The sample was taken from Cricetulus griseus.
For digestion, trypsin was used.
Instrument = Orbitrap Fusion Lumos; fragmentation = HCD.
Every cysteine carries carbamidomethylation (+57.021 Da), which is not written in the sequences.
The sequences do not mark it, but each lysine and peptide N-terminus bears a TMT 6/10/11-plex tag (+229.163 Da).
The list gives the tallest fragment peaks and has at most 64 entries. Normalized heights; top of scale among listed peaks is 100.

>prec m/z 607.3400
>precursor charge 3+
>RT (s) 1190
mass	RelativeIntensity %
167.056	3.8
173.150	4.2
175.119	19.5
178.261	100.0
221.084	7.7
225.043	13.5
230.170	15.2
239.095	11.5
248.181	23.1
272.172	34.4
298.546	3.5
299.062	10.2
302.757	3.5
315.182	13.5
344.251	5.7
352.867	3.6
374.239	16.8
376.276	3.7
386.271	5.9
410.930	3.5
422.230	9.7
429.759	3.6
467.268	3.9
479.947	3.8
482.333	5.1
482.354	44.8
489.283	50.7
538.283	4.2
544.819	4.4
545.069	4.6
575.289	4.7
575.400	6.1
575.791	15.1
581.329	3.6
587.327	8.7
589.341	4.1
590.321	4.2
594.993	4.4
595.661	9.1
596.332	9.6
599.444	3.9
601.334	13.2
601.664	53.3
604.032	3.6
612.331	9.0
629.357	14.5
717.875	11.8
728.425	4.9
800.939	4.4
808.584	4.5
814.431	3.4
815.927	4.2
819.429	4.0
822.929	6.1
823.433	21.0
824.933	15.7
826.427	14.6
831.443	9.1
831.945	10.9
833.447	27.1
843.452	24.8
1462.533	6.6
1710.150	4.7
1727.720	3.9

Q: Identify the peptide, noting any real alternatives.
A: RQDVDTESQKR - almost certain

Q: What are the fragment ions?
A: 175.119 = y(1), 230.170 = tag ion, 315.182 = b(3)^2+, 374.239 = y(4)^2+, 386.271 = b(1), 422.230 = b(5)^2+, 489.283 = y(6)^2+, 538.283 = y(7)-NH3^2+, 587.327 = y(8)-H2O^2+, 596.332 = y(8)^2+, 601.334 = parent-H2O^3+, 601.664 = parent-NH3^3+, 612.331 = b(3)-NH3, 629.357 = b(3), 717.875 = y(10)^2+, 728.425 = b(4), 826.427 = b(5)-NH3, 843.452 = b(5)

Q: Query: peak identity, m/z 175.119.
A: The peak at m/z 175.119 comes from y(1), that is, the last residue (R), charge 1+.

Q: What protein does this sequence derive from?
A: Zinc finger CCCH domain-containing protein 13 isoform X1 (Zc3h13, A0A8C2M6R7), residues 93 to 103; number of other genes with the same peptide: 1.

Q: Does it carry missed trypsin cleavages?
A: 2 skipped, after R1 and K10.